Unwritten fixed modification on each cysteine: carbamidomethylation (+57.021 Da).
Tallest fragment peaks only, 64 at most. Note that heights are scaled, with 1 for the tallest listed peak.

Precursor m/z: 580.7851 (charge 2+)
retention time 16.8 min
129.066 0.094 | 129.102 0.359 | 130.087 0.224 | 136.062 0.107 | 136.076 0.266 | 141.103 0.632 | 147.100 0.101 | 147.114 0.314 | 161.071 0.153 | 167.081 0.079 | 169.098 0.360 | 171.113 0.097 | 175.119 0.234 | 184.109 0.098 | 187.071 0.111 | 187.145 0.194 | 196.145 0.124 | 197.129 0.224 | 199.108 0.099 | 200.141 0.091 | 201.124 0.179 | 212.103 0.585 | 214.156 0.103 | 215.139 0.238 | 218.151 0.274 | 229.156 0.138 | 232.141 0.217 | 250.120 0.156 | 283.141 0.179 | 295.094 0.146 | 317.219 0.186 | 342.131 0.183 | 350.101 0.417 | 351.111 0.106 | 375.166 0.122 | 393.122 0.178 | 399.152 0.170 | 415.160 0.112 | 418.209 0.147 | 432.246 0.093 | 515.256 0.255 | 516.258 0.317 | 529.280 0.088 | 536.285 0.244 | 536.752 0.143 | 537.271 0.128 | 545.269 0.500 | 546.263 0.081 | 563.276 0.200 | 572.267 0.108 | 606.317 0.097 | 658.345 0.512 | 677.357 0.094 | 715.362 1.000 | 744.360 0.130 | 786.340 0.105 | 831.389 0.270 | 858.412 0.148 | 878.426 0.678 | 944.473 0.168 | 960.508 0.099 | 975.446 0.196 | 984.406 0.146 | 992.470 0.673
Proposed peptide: APNYGPEDVAK
Assignment confidence: almost certain, 99%
Chemical formula: C51H77N13O18
Theoretical neutral mass: 1159.5510 Da
Bond coverage: 9 of 10
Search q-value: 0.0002
Residues the ladder does not order: P6-E7
Explained peaks: 715.362 = y7 | 878.426 = y8 | 992.470 = y9 | 141.103 = a2 | 212.103 = internal-PN | 658.345 = y6 | 545.269 = y10++ | 169.098 = b2 | 129.102 = y1-H2O | 147.114 = y1 | 218.151 = y2 | 136.076 = imm. Y | 130.087 = y1-NH3 | 975.446 = y9-NH3 | 317.219 = y3 | 342.131 = internal-PED | 201.124 = y2-NH3 | 283.141 = b3 | 399.152 = internal-GPED | 536.752 = y10-NH3++ | 375.166 = internal-PNY | 572.267 = prec-NH3++ | 184.109 = internal-PN-CO | 171.113 = internal-VA | 432.246 = y4 | 200.141 = y2-H2O

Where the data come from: Protein cleavage by trypsin. The instrument in this experiment was Orbitrap Exploris 240; ions were fragmented by HCD.